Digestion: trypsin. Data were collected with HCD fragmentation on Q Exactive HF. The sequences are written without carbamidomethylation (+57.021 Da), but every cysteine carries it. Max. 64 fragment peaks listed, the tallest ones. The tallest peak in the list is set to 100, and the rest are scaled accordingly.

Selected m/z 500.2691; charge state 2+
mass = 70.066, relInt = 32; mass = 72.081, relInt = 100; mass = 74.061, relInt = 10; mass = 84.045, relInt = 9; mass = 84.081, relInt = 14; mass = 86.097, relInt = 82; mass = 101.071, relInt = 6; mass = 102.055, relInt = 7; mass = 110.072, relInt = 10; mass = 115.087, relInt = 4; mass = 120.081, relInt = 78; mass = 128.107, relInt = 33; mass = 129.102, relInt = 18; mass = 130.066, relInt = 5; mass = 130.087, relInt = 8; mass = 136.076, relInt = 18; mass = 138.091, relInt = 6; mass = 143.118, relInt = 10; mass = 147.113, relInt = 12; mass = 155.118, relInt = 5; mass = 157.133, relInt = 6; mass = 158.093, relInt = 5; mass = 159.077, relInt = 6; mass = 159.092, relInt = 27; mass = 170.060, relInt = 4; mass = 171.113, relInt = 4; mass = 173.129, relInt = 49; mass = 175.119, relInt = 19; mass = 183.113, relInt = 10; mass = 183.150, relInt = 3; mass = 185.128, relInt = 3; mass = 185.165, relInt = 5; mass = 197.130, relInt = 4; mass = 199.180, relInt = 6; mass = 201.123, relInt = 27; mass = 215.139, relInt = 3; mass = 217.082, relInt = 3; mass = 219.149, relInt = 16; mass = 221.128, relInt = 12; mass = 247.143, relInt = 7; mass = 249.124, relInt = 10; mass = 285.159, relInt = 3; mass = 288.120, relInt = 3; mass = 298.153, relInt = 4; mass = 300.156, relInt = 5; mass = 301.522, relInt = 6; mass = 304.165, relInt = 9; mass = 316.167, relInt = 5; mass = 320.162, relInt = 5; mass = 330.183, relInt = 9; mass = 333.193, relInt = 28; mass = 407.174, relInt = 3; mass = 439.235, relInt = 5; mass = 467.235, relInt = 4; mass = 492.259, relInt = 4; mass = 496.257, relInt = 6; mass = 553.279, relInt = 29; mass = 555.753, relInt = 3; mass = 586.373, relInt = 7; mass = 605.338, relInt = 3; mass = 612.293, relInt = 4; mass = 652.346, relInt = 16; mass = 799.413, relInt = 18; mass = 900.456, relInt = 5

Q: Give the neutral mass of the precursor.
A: It is 998.524 Da, since (m/z − 1.00728) × 2 gives that value.

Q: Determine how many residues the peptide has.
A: Length: 8 residues.

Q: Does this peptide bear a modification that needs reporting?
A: The answer is no.

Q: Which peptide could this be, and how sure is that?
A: VTFVGYWK, high, 99%

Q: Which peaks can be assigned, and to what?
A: 72.081 immonium V, 120.081 immonium F, 173.129 a2, 553.279 y4, 333.193 y2, 201.123 b2, 159.092 immonium W, 129.102 y1-H2O, 799.413 y6, 136.076 immonium Y, 652.346 y5, 219.149 internal FV-CO, 84.081 immonium K-NH3, 221.128 internal TF-CO, 147.113 y1, 249.124 internal TF, 74.061 immonium T, 183.113 b2-H2O, 330.183 b3-H2O, 304.165 internal FVG, 130.087 y1-NH3, 247.143 internal FV, 496.257 y3, 316.167 y2-NH3, 320.162 internal VGY, 900.456 y7, 407.174 internal GYW

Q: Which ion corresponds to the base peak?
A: It is immonium V at m/z 72.081: the immonium ion of valine.

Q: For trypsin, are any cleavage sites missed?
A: None present.